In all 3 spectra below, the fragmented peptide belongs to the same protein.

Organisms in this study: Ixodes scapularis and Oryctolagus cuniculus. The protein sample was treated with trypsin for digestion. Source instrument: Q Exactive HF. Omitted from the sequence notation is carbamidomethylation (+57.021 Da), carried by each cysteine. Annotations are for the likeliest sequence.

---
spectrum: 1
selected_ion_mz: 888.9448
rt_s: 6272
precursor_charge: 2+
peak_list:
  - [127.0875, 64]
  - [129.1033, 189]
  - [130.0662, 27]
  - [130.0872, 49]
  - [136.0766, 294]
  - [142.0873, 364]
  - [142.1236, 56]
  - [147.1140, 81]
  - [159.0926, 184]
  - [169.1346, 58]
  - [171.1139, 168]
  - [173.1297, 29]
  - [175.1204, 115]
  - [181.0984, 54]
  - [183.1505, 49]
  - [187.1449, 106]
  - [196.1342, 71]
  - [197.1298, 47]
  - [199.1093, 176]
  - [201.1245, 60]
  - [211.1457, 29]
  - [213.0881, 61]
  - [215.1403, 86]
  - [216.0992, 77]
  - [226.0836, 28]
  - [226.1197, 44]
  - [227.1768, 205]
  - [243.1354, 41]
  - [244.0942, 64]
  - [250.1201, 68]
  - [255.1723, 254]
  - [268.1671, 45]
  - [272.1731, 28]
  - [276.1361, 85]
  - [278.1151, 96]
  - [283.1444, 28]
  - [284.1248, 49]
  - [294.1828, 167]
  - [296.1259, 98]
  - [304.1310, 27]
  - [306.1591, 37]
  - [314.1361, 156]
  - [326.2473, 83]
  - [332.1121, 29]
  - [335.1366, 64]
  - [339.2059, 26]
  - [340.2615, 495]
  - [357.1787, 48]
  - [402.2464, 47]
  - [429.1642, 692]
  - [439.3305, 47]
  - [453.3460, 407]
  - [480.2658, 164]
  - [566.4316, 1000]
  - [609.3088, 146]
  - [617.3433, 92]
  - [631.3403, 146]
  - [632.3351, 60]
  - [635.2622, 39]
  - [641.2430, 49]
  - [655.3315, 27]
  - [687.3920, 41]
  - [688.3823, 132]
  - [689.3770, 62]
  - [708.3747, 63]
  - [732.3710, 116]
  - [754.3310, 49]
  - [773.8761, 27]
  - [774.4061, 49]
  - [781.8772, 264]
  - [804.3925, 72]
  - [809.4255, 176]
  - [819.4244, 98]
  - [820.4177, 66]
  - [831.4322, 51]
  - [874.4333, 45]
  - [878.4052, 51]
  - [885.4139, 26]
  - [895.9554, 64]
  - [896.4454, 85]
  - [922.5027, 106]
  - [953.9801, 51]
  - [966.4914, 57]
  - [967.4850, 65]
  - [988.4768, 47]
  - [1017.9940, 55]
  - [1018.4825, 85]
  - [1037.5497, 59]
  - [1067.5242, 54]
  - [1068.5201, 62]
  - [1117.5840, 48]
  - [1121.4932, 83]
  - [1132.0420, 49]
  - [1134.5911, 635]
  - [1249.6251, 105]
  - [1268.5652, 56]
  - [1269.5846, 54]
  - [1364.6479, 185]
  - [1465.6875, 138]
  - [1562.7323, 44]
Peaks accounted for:
147.1140,y1 +K
294.1828,y2 +F
480.2658,y3 +W
609.3088,y4 +E
708.3747,y5 +V
809.4255,y6 +T
922.5027,y7 +L
1037.5497,y8 +D
1134.5911,y9 +P
1249.6251,y10 +D
1364.6479,y11 +D
1465.6875,y12 +T
1562.7323,y13 +P
781.8772,y13 2+
215.1403,b2 +LT
129.1033,y1-H2O
130.0872,y1-NH3
197.1298,b2-H2O
187.1449,a2
296.1259,internal-PTD-H2O
314.1361,internal-PTD
332.1121,internal-TDD
429.1642,internal-PTDD
641.2430,internal-PTDDPD
655.3315,internal-PDLTVE
159.0926,W immonium
ID: LTPTDDPDLTVEWFK
Conf.: confident, 99%
Close rivals: none

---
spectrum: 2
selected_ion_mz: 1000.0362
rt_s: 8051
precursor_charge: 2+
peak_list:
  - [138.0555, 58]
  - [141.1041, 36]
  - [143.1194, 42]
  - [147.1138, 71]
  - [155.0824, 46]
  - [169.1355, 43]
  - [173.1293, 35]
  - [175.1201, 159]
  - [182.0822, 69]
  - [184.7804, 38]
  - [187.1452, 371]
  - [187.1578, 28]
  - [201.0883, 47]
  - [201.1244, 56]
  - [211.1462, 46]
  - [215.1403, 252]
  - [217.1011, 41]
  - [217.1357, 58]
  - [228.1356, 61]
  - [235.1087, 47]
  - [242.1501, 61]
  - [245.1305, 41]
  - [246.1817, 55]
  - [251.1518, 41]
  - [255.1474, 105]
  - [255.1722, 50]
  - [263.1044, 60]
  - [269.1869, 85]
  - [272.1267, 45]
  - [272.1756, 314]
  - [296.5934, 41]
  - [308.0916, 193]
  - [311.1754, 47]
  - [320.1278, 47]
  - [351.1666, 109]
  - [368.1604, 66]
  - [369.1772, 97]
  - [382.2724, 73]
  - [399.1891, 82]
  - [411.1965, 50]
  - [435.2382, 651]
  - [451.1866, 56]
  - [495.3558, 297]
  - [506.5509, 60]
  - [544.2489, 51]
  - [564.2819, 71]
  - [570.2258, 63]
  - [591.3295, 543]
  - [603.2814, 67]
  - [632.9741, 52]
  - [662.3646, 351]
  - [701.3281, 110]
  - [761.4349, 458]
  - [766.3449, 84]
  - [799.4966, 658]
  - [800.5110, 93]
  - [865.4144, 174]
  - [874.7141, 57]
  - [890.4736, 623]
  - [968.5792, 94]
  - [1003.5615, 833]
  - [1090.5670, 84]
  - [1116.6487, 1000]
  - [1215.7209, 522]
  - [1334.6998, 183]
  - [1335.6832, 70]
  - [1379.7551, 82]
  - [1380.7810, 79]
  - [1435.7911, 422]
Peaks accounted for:
175.1201,y1 +R
272.1756,y2 +P
435.2382,y3 +Y
591.3295,y5 +GV
662.3646,y6 +A
761.4349,y7 +V
890.4736,y8 +E
1003.5615,y9 +L
1116.6487,y10 +I
1215.7209,y11 +V
1435.7911,y13 +GY
215.1403,b2 +TI
255.1474,y2-NH3
399.1891,b4-H2O
603.2814,b6-H2O
766.3449,b7-H2O
865.4144,b8-H2O
187.1452,a2
173.1293,internal-IS-CO
201.1244,internal-IS
228.1356,internal-VAG
235.1087,internal-DF-CO
263.1044,internal-DF
320.1278,internal-DFG
368.1604,internal-FGY
ID: TISDFGYVILEVAGVYPR
Conf.: confident, 99%
Close rivals: none

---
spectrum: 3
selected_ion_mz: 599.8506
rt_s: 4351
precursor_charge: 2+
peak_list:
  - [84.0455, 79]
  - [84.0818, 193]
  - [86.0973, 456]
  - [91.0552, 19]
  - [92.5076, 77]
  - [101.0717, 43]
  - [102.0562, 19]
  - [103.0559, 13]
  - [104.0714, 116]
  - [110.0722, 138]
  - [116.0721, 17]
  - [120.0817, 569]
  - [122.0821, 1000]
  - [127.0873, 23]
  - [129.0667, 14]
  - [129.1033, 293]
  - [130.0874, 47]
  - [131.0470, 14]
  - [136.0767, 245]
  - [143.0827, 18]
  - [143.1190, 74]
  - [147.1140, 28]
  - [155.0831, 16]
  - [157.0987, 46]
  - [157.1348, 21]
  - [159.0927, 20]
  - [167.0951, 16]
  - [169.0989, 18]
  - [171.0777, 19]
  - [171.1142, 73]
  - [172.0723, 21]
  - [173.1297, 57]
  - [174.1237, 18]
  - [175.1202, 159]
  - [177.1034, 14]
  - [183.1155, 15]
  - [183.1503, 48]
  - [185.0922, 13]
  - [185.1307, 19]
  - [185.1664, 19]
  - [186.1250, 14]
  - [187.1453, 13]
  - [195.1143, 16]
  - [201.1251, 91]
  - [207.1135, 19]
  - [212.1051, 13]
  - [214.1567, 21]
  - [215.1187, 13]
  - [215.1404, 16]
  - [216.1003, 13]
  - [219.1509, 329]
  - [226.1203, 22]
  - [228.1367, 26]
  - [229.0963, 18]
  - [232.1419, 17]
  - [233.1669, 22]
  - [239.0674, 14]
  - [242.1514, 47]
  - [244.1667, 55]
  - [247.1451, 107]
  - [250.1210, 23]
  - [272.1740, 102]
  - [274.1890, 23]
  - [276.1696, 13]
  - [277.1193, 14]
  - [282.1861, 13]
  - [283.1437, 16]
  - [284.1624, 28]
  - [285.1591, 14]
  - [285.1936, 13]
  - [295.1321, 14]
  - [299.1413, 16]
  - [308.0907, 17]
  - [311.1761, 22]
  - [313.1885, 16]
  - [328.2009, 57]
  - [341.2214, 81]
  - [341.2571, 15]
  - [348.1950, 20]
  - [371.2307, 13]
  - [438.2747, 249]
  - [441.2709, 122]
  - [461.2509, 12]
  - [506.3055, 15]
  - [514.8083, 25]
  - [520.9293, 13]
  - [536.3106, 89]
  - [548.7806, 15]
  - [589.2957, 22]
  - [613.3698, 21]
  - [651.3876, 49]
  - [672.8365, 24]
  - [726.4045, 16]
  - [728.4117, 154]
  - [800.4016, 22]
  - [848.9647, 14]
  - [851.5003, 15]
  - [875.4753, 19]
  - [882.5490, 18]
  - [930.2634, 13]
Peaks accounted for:
147.1140,y1 +K
244.1667,y2 +P
341.2214,y3 +P
438.2747,y4 +P
651.3876,y7 +GGV
851.5003,y9 +SL
247.1451,b2 +FV
348.1950,b3 +T
129.1033,y1-H2O
130.0874,y1-NH3
219.1509,a2
228.1367,internal-LGG
311.1761,internal-GGVP
84.0818,K-NH3 immonium
86.0973,L/I immonium
120.0817,F immonium
ID: FVTSLGGVPPPK
Conf.: confident, 99%
Close rivals: none

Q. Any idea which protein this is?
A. Kettin, putative (IscW_ISCW017764, B7PGA6, Ixodes scapularis).